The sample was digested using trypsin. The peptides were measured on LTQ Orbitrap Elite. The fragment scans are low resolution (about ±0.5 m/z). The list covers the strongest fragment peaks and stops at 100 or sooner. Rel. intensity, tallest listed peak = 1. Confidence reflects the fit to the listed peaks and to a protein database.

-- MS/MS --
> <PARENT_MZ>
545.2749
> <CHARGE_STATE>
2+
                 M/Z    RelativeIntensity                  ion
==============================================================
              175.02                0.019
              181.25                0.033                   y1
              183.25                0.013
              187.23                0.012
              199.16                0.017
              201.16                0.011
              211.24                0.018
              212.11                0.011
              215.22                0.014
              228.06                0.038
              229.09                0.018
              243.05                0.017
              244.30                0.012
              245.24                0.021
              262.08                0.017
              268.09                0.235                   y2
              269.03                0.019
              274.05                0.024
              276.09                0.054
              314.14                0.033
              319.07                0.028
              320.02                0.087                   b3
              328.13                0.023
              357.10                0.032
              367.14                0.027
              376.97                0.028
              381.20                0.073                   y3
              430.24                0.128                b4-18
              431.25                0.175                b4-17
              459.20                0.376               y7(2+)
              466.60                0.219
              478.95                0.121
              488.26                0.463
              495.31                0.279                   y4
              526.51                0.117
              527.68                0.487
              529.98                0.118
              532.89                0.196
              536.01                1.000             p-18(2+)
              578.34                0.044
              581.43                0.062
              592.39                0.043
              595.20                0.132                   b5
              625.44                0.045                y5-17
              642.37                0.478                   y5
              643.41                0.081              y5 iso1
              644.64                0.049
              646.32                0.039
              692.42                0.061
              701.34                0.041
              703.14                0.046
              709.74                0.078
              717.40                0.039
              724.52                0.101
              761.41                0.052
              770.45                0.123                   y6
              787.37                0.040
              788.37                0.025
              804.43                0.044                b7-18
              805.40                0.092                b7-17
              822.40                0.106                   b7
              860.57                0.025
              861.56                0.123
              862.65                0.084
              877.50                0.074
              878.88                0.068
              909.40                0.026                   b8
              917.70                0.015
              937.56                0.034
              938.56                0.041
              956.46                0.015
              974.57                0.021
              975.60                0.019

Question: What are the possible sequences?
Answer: GDFQFNISR[+6.0201]
ID confidence: high, 99%

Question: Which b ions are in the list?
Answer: b3, b5, b7 and b8.

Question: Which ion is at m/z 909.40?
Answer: The peak at m/z 909.40 comes from b8, that is, the first 8 residues (GDFQFNIS), charge 1+.

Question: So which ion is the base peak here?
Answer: m/z 536.01: p-18(2+), the whole peptide after loss of water.

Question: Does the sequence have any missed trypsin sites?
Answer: No, none.